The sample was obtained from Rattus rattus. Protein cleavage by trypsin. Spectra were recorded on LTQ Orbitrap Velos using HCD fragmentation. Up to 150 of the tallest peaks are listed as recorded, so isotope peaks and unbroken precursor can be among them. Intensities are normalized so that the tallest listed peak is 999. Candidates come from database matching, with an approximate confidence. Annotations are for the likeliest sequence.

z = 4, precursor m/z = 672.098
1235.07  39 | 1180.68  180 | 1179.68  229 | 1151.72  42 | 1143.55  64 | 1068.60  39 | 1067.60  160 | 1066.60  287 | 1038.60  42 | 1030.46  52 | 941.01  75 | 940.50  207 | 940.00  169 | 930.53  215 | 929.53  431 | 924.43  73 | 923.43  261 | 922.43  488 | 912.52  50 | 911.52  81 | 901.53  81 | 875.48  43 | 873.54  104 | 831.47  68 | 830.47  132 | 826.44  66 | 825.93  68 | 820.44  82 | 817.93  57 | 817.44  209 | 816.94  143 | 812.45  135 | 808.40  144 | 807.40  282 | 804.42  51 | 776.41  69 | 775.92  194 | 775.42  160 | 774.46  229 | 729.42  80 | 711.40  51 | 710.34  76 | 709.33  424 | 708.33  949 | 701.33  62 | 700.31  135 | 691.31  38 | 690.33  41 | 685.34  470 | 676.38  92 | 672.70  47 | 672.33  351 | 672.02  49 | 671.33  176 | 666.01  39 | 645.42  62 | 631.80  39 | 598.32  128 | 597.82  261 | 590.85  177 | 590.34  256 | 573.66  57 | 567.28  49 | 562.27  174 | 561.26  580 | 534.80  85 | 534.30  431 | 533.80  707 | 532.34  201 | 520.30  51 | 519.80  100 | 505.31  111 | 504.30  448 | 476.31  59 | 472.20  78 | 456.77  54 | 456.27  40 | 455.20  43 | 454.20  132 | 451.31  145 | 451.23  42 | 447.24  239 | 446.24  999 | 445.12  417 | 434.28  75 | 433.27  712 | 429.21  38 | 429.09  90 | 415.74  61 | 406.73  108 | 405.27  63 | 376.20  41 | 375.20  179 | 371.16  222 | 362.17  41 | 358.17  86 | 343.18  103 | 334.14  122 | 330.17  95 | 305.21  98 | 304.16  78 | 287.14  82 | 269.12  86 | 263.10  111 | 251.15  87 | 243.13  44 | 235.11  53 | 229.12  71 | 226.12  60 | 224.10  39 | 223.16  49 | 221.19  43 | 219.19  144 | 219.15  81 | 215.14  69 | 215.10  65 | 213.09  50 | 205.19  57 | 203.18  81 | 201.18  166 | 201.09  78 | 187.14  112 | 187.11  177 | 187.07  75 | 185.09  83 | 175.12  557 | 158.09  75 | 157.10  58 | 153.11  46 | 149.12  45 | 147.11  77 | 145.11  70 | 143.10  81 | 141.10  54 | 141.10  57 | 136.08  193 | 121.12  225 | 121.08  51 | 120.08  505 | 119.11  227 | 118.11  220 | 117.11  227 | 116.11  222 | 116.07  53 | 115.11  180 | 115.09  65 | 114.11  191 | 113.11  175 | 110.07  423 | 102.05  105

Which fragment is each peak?
175.12 is y1 +R | 304.16 is y2 +E | 375.20 is y3 +A | 446.24 is y4 +A | 561.26 is y5 +D | 708.33 is y6 +F | 807.40 is y7 +V | 922.43 is y8 +D | 433.27 is b1 +(itraq8)-Q | 504.30 is b2 +A | 729.42 is b4 +PQ | 830.47 is b5 +T | 929.53 is b6 +V | 1066.60 is b7 +H | 533.80 is b7²⁺ | 1179.68 is b8 +L | 590.34 is b8²⁺ | 775.42 is b12²⁺ | 825.93 is b13²⁺ +T | 940.00 is b15²⁺ +LD | 158.09 is y1-NH3 | 287.14 is y2-NH3 | 358.17 is y3-NH3 | 429.21 is y4-NH3 | 690.33 is y6-H2O | 691.31 is y6-NH3 | 812.45 is b5-H2O | 911.52 is b6-H2O | 816.94 is b13-H2O²⁺ | 405.27 is a1 | 476.31 is a2 | 1038.60 is a7 | 157.10 is internal PS-CO | 185.09 is internal PS | 187.07 is internal GE | 187.11 is internal DV-CO | 187.14 is internal TL-CO | 201.09 is internal AE | 215.10 is internal DV | 215.14 is internal TL | 223.16 is internal HL-CO | 226.12 is internal PQ | 229.12 is internal LD | 235.11 is internal FD-CO | 251.15 is internal HL | 263.10 is internal FD | 330.17 is internal TLD | 334.14 is internal FDA | 362.17 is internal DVF | 371.16 is internal PSGE | 472.20 is internal PSGET | 676.38 is internal PQTVHL | 102.05 is Imm-E | 110.07 is Imm-H | 305.21 is cleaved tag | 113.11 is tag reporter | 114.11 is tag reporter | 115.11 is tag reporter | 116.11 is tag reporter | 117.11 is tag reporter | 118.11 is tag reporter | 119.11 is tag reporter | 121.12 is tag reporter | 376.20 is y3+i | 434.28 is b1+i | 447.24 is y4+i | 505.31 is b2+i | 534.30 is b7²⁺+i | 534.80 is b7²⁺+2i | 562.27 is y5+i | 590.85 is b8²⁺+i | 709.33 is y6+i | 710.34 is y6+2i | 775.92 is b12²⁺+i | 776.41 is b12²⁺+2i | 808.40 is y7+i | 817.44 is b13-H2O²⁺+i | 817.93 is b13-H2O²⁺+2i | 826.44 is b13²⁺+i | 831.47 is b5+i | 912.52 is b6-H2O+i | 923.43 is y8+i | 924.43 is y8+2i | 930.53 is b6+i | 940.50 is b15²⁺+i | 941.01 is b15²⁺+2i | 1067.60 is b7+i | 1068.60 is b7+2i | 1180.68 is b8+i

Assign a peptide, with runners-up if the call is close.
(itraq8)-QAPQTVHLPSGETLDVFDAAER
Estimated confidence: 0.99
Close rivals: none

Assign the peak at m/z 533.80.
For m/z 533.80, the assignment is b7²⁺: the first 7 residues (QAPQTVH), charge 2+.

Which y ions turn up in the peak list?
y1, y2, y3, y4, y5, y6, y7 and y8.